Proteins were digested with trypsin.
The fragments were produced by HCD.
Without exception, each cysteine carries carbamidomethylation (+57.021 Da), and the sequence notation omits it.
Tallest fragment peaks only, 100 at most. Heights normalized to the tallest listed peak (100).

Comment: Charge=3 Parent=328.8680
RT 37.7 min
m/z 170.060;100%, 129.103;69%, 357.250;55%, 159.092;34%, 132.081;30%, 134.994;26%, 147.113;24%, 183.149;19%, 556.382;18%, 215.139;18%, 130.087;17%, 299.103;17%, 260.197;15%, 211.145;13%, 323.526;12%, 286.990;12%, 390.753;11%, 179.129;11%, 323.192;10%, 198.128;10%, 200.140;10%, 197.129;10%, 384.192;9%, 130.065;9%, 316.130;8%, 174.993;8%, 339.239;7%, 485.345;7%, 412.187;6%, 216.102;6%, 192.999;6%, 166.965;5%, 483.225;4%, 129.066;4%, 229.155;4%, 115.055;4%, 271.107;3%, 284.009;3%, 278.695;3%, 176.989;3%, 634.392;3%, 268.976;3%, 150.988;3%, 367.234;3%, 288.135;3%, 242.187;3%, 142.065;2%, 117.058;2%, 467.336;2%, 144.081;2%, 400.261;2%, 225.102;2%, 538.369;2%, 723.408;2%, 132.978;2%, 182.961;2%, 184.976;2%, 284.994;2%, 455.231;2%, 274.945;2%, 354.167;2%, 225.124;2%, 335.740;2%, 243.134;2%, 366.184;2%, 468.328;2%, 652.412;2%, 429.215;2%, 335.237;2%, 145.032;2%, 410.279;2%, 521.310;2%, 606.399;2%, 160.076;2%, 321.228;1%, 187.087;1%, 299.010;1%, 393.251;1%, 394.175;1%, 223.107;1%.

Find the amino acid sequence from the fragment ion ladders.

The precursor ion (m/z 328.8680, charge 3+) has a neutral mass of 983.582 Da.

Reading from the C-terminal end, the y series starts at water plus a proton (19.018):
y1 147.113: +128.095 = K
y2 260.197: +113.084 = L/I
y3 357.250: +97.053 = P
y4 485.345: +128.095 = K
y5 556.382: +71.037 = A
Between the last y ion and the whole peptide (MH+): 428.21 = an open gap

Stepping through the b ions from the N-terminus, beginning from a proton (1.007):
b2 316.130: +315.123 = a mass that would fit E + W
b3 429.215: +113.085 = L/I

Partial sequence: (315.123 Da)LAKPLK. Each L may be isoleucine.

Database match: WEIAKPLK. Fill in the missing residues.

WE accounts for the 315.123 gap (calc. 315.122).
Whole peptide: calculated 983.580 Da, measured 983.582.

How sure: very high, 99%
Annotated peaks:
129.103,y1-H2O
130.087,y1-NH3
147.113,y1
159.092,immonium W
179.129,y3^2
242.187,y2-H2O
260.197,y2
278.695,y5^2
288.135,a2
316.130,b2
323.192,p-NH3^3
323.526,p-NH3^3 13C
335.237,y6^2
339.239,y3-H2O
357.250,y3
390.753,y7-H2O^2
410.279,int IAKP
429.215,b3
467.336,y4-H2O
485.345,y4
556.382,y5